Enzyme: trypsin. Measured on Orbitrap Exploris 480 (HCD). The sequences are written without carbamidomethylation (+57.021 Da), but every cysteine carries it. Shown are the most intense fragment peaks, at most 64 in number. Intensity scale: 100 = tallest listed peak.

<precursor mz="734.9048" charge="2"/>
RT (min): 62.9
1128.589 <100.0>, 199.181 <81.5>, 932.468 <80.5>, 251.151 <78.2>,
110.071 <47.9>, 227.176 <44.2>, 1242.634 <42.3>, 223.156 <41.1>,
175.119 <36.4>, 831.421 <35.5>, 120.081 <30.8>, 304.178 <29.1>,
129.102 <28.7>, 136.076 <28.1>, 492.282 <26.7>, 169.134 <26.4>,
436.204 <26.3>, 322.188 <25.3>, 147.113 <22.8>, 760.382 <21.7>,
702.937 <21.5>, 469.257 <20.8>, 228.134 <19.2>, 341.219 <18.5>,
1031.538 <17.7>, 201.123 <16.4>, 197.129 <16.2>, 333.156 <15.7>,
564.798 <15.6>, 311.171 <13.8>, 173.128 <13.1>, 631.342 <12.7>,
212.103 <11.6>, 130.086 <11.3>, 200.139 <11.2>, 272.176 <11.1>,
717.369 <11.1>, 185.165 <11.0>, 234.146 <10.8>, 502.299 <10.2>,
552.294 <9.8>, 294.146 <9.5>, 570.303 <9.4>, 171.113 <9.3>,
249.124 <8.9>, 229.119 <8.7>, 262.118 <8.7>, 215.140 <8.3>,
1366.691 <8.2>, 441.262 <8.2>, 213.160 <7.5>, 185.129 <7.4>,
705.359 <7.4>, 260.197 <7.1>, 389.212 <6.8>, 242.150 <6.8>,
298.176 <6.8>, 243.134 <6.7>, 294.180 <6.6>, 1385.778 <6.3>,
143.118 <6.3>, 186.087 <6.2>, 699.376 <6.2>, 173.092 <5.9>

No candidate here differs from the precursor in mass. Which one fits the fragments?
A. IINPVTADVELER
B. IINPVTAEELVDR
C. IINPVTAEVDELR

B fits best.

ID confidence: 99%
Matched peaks:
mz,ion
175.119,y1
199.181,a2
227.176,b2
298.176,int. PVT
311.171,int. NPV
341.219,b3
389.212,y3
502.299,y4
564.798,y10^2+
631.342,y5
760.382,y6
831.421,y7
932.468,y8
1031.538,y9
1128.589,y10
1242.634,y11